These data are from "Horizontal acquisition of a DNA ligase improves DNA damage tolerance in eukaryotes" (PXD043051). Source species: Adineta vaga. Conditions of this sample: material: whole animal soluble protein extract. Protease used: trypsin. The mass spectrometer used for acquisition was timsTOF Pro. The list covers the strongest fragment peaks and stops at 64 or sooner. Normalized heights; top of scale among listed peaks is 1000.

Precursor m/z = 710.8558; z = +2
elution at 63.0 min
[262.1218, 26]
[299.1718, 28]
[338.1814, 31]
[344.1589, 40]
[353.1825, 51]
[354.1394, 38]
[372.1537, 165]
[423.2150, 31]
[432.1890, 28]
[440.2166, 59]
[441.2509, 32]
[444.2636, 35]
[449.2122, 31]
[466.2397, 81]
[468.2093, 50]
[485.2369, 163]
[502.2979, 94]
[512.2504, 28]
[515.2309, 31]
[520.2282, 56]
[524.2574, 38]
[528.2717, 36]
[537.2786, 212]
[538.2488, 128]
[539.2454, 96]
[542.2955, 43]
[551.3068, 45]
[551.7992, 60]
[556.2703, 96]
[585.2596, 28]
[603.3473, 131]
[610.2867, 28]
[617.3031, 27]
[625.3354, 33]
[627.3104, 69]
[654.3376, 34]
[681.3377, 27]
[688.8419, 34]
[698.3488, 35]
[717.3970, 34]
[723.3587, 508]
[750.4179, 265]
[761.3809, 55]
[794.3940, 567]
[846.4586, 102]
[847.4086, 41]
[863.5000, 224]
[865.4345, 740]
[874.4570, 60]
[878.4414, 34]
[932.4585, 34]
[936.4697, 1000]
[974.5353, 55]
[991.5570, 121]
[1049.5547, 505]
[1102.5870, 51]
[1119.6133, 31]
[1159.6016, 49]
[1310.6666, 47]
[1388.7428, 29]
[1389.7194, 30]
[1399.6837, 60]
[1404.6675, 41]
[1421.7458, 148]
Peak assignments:
338.1814,y2 +YR
466.2397,y3 +Q
537.2786,y4 +A
723.3587,y5 +W
794.3940,y6 +A
865.4345,y7 +A
936.4697,y8 +A
1049.5547,y9 +L
372.1537,b4
485.2369,b5 +L
556.2703,b6 +A
627.3104,b7 +A
698.3488,b8 +A
449.2122,y3-17
354.1394,b4-18
468.2093,b5-17
539.2454,b6-17
610.2867,b7-17
344.1589,a4
299.1718,int(GQL)
Sequence: DAGQLAAAWAQYR
Est. probability: 99%
Other contenders: none found
Modified residues: none; Elemental formula: C63H93N19O19; Theoretical neutral mass: 1419.6895 Da; Precursor error: +5.3 ppm; Precursor neutral mass: 1419.697 Da